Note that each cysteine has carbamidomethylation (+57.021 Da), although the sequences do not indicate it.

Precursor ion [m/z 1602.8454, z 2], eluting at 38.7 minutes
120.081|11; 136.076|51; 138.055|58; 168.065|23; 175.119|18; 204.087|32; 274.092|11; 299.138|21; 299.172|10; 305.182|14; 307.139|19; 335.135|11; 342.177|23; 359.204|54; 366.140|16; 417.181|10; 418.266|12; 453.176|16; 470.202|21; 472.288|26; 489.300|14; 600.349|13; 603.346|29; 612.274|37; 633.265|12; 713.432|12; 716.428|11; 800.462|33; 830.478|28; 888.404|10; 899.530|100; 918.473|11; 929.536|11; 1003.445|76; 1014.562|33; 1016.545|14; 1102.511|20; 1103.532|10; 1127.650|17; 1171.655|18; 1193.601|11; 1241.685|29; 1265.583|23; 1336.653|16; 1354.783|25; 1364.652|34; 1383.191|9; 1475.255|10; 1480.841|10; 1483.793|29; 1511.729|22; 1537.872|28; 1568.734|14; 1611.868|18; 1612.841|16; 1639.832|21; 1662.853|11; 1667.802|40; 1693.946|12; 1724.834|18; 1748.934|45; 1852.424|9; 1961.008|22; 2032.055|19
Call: NPREDYLDVYVFGVGPLVNQVNINALASK
Chance of being right: 99%
Runners-up: none in contention
Elemental formula: C145H226N38O44 | Bonds covered: 18 of 28 | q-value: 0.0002 | Protein match: Complement factor B (CFB, P00751) | Residues: 417-445 | Observed mass: 3203.676 Da
Fragment annotation:
120.08: F immonium
136.08: Y immonium
299.17: int INA
305.18: y3+
342.18: int VNQ
418.27: y4+
489.30: y5+
603.35: y6+
612.27: b5+
716.43: y7+
830.48: y8+
888.40: b7+
929.54: y9+
1003.45: b8+
1102.51: b9+
1171.66: y11+
1265.58: b10+
1336.65: a11+
1364.65: b11+
1480.84: y14+
1511.73: b12+
1537.87: y15+
1568.73: b13+
1667.80: b14+
1693.95: y17+
1724.83: b15+

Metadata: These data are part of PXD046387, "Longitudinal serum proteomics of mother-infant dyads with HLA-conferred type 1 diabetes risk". Sample source (organism): Homo sapiens. The sample: material: serum; clinical group: HLA-conferred type 1 diabetes risk; time: time of delivery. Digestion was done with trypsin. MS/MS on Q Exactive HF, fragmentation by HCD.